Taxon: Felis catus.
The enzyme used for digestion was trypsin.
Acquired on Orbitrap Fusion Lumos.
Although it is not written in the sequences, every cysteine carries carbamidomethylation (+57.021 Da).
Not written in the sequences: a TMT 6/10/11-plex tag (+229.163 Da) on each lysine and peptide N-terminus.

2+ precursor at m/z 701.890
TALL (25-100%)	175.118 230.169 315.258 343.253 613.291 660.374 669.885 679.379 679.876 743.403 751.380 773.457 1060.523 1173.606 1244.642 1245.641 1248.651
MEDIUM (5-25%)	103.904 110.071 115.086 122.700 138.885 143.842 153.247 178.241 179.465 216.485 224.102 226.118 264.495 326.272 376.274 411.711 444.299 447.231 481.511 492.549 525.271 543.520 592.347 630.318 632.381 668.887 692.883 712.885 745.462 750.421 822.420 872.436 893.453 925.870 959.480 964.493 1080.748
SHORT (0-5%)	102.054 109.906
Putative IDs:
1) ITSEIPQTER - 0.99
Mods: only the fixed ones
Explained intensity: 49%
Observed mass: 1401.765 Da
Residues whose order the peaks leave open: P6-E9
Assignments: 102.05: immonium E, 175.12: y1, 230.17: tag ion, 315.26: a1, 343.25: b1, 444.30: b2, 613.29: y5-17, 630.32: y5, 632.38: a4, 660.37: b4, 692.88: prec-18(2+), 743.40: y6, 745.46: a5, 773.46: b5, 872.44: y7, 959.48: y8, 1060.52: y9